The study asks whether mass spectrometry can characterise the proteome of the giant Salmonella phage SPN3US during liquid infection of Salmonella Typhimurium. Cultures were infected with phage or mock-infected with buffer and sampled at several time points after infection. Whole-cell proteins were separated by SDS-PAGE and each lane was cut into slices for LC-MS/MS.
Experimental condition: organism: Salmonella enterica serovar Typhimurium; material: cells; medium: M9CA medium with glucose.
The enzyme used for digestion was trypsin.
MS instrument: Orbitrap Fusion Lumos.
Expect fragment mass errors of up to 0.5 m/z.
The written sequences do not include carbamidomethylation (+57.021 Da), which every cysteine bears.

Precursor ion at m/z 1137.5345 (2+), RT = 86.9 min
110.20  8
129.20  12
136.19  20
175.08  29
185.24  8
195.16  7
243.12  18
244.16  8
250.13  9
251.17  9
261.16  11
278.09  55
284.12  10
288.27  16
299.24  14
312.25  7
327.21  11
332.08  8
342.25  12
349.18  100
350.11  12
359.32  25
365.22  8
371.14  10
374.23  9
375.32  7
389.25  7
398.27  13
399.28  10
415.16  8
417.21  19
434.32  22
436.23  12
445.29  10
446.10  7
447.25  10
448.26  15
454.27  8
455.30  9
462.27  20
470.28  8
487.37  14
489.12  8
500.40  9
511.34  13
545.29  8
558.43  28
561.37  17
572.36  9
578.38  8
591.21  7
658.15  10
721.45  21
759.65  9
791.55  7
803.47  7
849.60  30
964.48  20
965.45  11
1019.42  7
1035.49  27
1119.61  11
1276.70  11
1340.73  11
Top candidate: YNAIVNQMGM[Oxidation]TADQYAQALR [0.85]; YNAIVNQM[Oxidation]GMTADQYAQALR [0.15]
Theoretical neutral mass: 2273.0569 Da
Error: -1.1 ppm
Intensity explained: 58%
Bonds covered: 15 of 19
Order not shown by the fragments: Y1-N2, N6-Q7, G9-T11
Fragment annotation under the best match:
110.20  8 <unassigned>
129.20  12 <unassigned>
136.19  20 <unassigned>
175.08  29 <y1>
185.24  8 <unassigned>
195.16  7 <unassigned>
243.12  18 <unassigned>
244.16  8 <unassigned>
250.13  9 <a2>
251.17  9 <unassigned>
261.16  11 <b2-NH3>
278.09  55 <b2>
284.12  10 <unassigned>
288.27  16 <y2>
299.24  14 <unassigned>
312.25  7 <unassigned>
327.21  11 <unassigned>
332.08  8 <b3-NH3>
342.25  12 <y3-NH3>
349.18  100 <b3>
350.11  12 <b3+i>
359.32  25 <y3>
365.22  8 <unassigned>
371.14  10 <unassigned>
374.23  9 <unassigned>
375.32  7 <unassigned>
389.25  7 <unassigned>
398.27  13 <unassigned>
399.28  10 <unassigned>
415.16  8 <unassigned>
417.21  19 <unassigned>
434.32  22 <a4>
436.23  12 <unassigned>
445.29  10 <b4-NH3>
446.10  7 <unassigned>
447.25  10 <unassigned>
448.26  15 <unassigned>
454.27  8 <unassigned>
455.30  9 <unassigned>
462.27  20 <b4>
470.28  8 <y4-NH3>
487.37  14 <y4>
489.12  8 <unassigned>
500.40  9 <unassigned>
511.34  13 <unassigned>
545.29  8 <unassigned>
558.43  28 <y5>
561.37  17 <b5>
572.36  9 <unassigned>
578.38  8 <unassigned>
591.21  7 <unassigned>
658.15  10 <unassigned>
721.45  21 <y6>
759.65  9 <unassigned>
791.55  7 <y14-H2O²⁺>
803.47  7 <b7>
849.60  30 <y7>
964.48  20 <y8>
965.45  11 <y8+i>
1019.42  7 <unassigned>
1035.49  27 <y9>
1119.61  11 <y10-NH3>
1276.70  11 <unassigned>
1340.73  11 <y12>